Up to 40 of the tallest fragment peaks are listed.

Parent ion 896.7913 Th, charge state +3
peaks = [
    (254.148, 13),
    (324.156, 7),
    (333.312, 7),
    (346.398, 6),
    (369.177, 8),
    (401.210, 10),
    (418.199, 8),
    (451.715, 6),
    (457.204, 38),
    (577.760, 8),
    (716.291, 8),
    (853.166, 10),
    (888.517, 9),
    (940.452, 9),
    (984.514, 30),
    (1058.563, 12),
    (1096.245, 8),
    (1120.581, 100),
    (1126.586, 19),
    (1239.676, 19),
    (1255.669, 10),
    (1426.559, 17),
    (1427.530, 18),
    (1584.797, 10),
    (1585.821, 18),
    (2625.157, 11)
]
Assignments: 984.514 (y(10)), 1255.669 (y(13) +GTL), 1584.797 (y(16) +SLE)
Likeliest peptide: AMEEIFQAAISLEGTLSGEHGIGLSK
Conf.: 60%
Also possible: other 40%

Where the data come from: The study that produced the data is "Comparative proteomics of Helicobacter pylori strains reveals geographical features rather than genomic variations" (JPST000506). Conditions of this sample: organism: Helicobacter pylori. Protease for the digest: trypsin.